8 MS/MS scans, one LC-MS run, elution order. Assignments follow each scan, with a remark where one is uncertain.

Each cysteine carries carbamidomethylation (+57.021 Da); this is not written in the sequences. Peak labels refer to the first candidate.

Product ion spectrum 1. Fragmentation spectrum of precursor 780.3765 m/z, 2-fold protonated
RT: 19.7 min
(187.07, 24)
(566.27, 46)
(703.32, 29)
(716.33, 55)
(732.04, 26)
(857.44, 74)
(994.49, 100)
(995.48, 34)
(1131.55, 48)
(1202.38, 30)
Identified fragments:
b2 187.07
y9^2+ 566.27
b6 703.32
y7 857.44
y8 994.49
y9 1131.55
Match: GEIEHHCSGLHRK - 90%
Precursor error: -2.5 ppm; Cleavages seen: 4 of 12; Taxon: Homo sapiens; Residues whose order the peaks leave open: G1-E2, I3-E4, C7-K13

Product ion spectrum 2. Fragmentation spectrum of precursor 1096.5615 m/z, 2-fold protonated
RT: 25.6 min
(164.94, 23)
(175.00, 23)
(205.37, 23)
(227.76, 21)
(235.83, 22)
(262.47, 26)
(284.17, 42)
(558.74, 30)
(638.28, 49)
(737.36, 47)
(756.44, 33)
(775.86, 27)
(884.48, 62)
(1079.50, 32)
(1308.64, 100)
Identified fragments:
y2 284.17
b6 756.44
b13-18^2+ 775.86
b7 884.48
y11 1308.64
Match: LKKEEQQPEEEEALVQHK - 60%

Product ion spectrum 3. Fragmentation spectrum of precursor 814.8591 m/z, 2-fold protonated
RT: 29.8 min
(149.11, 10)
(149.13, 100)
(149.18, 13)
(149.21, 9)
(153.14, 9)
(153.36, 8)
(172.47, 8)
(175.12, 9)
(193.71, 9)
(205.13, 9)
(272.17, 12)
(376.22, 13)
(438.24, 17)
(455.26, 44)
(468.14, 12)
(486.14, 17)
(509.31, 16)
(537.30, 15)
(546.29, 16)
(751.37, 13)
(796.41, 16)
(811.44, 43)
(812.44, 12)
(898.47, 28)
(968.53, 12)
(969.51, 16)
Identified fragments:
y1 175.12
y2 272.17
b5-18 468.14
y8 811.44
y9 898.47
y10 969.51
Match: [Gln->pyro-Glu]-QDDGSSSASPSVQGAPR - 90%
Precursor error: -2.3 ppm; Cleavages seen: 5 of 16; Taxon: Homo sapiens; Residues whose order the peaks leave open: Q1-S7, P10-A15

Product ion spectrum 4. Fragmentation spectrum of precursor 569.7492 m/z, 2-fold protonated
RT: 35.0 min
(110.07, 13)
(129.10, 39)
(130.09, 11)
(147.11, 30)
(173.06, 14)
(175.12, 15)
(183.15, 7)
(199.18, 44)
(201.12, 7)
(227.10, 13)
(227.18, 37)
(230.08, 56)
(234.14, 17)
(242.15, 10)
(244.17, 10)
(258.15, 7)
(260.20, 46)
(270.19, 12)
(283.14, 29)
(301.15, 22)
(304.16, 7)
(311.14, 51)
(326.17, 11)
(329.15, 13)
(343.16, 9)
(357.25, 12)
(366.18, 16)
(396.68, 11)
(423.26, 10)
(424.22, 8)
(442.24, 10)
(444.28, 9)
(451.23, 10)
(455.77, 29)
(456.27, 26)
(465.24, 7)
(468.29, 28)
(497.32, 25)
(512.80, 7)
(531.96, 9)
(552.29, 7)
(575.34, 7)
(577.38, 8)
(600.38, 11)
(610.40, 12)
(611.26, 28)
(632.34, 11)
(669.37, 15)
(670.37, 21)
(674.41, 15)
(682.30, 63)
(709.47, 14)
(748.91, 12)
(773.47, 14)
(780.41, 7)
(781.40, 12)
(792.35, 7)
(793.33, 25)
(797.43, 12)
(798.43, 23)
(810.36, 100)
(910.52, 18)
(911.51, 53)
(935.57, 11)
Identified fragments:
b2 173.06
y1 175.12
b3 230.08
a4 301.15
y2 304.16
b4 329.15
y6-18^2+ 396.68
y3 451.23
y4 611.26
y5 682.30
y6-18 792.35
y6-17 793.33
y6 810.36
Match: DGGVQACFER - 99%
Precursor error: -3.0 ppm; Cleavages seen: 8 of 9; Taxon: Homo sapiens; Residues whose order the peaks leave open: D1-G2

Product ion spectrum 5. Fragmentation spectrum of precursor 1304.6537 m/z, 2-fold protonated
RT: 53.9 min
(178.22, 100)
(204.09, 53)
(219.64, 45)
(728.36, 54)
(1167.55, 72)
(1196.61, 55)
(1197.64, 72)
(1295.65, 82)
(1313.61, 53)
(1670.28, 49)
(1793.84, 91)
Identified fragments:
y7 728.36
b20^2+ 1167.55
precursor-18^2+ 1295.65
y12 1313.61
y16 1793.84
Match: ARPEFTLPVHFYGHVEHTSQGAK - 60%

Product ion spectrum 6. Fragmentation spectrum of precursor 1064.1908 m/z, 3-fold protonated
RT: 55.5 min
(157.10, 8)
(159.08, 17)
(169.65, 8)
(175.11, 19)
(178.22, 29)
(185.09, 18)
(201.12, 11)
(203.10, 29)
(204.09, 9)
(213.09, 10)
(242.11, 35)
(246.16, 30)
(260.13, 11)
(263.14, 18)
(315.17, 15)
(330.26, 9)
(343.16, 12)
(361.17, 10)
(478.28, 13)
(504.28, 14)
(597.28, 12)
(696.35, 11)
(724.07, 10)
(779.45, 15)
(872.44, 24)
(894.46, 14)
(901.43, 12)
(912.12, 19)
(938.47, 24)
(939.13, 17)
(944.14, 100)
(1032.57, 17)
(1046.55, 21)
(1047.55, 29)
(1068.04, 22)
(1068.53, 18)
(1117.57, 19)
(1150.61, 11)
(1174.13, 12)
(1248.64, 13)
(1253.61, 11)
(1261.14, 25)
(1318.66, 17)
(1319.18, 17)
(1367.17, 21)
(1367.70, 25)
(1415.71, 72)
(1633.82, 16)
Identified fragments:
a2 175.11
b2-18 185.09
y2-17 201.12
b2 203.10
b3-18 242.11
b3 260.13
b4-18 343.16
b4 361.17
y5 504.28
y7 779.45
y8 894.46
y18^2+ 1068.04
y19^2+ 1117.57
y20^2+ 1174.13
y11 1248.64
y22^2+ 1261.14
y23^2+ 1318.66
y24^2+ 1367.17
y25^2+ 1415.71
Match: TTGTPPDSSLVTYELHSRPEQDKFSQAAK - 90%
Precursor error: -2.3 ppm; Cleavages seen: 13 of 28; Taxon: Homo sapiens; Residues whose order the peaks leave open: T12-R18, P19-Q21, K23-F24, S25-K29

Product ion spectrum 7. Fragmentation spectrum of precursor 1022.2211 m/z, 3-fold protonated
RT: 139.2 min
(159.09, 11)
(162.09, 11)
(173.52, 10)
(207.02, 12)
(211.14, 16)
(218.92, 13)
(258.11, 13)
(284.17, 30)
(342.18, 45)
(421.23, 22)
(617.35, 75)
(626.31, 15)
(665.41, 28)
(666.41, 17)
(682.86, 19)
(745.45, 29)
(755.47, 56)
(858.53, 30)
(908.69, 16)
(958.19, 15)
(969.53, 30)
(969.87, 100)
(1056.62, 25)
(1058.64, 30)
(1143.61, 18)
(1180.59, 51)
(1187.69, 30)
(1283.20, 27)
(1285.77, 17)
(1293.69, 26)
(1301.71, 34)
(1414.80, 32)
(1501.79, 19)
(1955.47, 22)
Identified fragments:
y2 284.17
PPF internal 342.18
y3 421.23
y5 617.35
y6 745.45
y7 858.53
y26^3+ 969.53
y26^3+ M+1 969.87
y9 1058.64
y23^2+ 1283.20
y11 1285.77
y12 1414.80
Match: ASPPFPLISNAQDLAQEVQTVLKPVHHK - 90%
Precursor error: -3.0 ppm; Cleavages seen: 10 of 27; Taxon: Homo sapiens; Residues whose order the peaks leave open: A1-S2, P3-F5, P6-Q16, V18-Q19, T20-V21, P24-V25, H27-K28

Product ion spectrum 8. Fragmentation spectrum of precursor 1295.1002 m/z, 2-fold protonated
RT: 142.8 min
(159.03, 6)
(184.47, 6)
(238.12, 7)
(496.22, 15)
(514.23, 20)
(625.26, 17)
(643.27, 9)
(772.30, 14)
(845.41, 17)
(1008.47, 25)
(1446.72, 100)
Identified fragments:
b5-18 496.22
b5 514.23
b6-18 625.26
b6 643.27
b7 772.30
y6 845.41
y7 1008.47
y11 1446.72
Match: [Gln->pyro-Glu]-QFGPTEEEEIPVLEYPMQQWR - 90%
Precursor error: -1.3 ppm; Cleavages seen: 6 of 20; Taxon: Homo sapiens; Residues whose order the peaks leave open: Q1-T5, E8-I10, P11-E14, P16-R21

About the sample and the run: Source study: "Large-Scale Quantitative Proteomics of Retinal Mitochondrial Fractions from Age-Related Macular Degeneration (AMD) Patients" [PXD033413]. Organism of origin: Homo sapiens. Sample details: material: retinal pigment epithelium, organelle-enriched fraction; clinical group: early AMD (Minnesota Grading System stage 2). The enzyme used for digestion was trypsin. Measured on Orbitrap Fusion Lumos.